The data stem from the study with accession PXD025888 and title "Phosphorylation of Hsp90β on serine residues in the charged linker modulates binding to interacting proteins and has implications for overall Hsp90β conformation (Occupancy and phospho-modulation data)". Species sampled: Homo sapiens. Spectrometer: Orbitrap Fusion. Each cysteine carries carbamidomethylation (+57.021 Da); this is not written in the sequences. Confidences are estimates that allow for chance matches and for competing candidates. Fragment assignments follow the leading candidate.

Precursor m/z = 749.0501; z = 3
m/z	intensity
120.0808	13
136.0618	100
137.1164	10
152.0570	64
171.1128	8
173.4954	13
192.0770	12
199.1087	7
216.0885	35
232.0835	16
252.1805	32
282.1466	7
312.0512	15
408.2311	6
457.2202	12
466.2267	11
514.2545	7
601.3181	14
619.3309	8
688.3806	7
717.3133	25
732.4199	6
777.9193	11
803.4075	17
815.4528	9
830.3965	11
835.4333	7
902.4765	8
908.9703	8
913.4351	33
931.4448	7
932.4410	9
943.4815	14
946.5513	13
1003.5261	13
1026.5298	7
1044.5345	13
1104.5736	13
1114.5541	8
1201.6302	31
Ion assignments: 137.12 y1-H2O, 171.11 int. PT-CO, 199.11 int. PT, 252.18 y2, 457.22 b8-H2O(2+), 466.23 b8(2+), 514.25 b9-NH3(2+), 601.32 y11(2+), 619.33 b6-H3PO4, 688.38 y6, 717.31 b6, 732.42 b7-H3PO4, 803.41 y7, 830.40 b7, 902.48 y8, 913.44 b8-H2O, 931.44 b8, 946.55 b9-H3PO4, 1003.53 y9, 1044.53 b9, 1104.57 y10, 1201.63 y11
Top hit: K(+8.01)LS(+79.97)GDQITLPTTVDYSSVPK(+8.01) - 99%
PTMs: a heavy SILAC label on K1, phosphorylation on S3 and a heavy SILAC label on K20
Calculated mass: 2244.1261 Da
Precursor mass error: +1.0 ppm
Explained intensity: 46%
Bond coverage: 10 of 19
Protein match: Receptor-binding cancer antigen expressed on SiSo cells (EBAG9, O00559)
Species: Homo sapiens
Precursor neutral mass: 2244.128 Da
Stretches of unproven order: K1-Q6, Y15-V18, P19-K20